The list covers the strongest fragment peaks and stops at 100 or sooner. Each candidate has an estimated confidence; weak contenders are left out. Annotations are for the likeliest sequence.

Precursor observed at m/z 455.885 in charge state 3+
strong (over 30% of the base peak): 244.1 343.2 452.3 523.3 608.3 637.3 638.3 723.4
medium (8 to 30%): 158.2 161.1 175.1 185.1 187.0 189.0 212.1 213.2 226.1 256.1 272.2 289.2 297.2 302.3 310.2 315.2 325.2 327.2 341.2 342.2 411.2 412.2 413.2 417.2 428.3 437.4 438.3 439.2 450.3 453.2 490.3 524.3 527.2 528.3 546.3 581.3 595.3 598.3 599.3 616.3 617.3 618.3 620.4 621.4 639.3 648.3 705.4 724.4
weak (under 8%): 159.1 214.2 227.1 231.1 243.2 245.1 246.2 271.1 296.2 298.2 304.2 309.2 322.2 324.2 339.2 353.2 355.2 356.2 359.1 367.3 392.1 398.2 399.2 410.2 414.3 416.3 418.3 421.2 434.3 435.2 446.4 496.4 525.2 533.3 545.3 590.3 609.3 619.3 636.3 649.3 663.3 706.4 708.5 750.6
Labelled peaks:
mz,ion
158.2,y1-NH3 or b3++
175.1,y1
187.0,b2
271.1,y2-H2O
272.2,y2-NH3
289.2,y2
297.2,b3-H2O
315.2,b3
398.2,b4-H2O
399.2,b4-NH3
411.2,y7++
416.3,b4
434.3,y3-H2O
435.2,y3-NH3
452.3,y3
453.2,y3 M+1
523.3,y4
524.3,y4 M+1
527.2,b5-H2O
545.3,b5
590.3,y10++
598.3,b6-H2O
599.3,b6-H2O M+1
616.3,b6
620.4,y5-NH3
637.3,y5
638.3,y5 M+1
Proposed peptide: ADQTEAINAYNR
Confidence in the match: confident
Other candidates: none
Modifications: none
Elemental formula: C56H88N18O22
Cleavages seen: 10 of 11
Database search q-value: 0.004

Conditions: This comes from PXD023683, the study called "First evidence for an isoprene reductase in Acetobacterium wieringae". The sample: organism: enrichment culture (Acetobacterium wieringae and Comamonas sp.); material: cells; medium: H2/bicarbonate minimal medium; treatment: no isoprene; time: 10 days. The proteins had been digested by trypsin. Setup: Orbitrap Fusion Lumos, HCD. Low-resolution MS/MS; allow 0.5 m/z on fragment masses.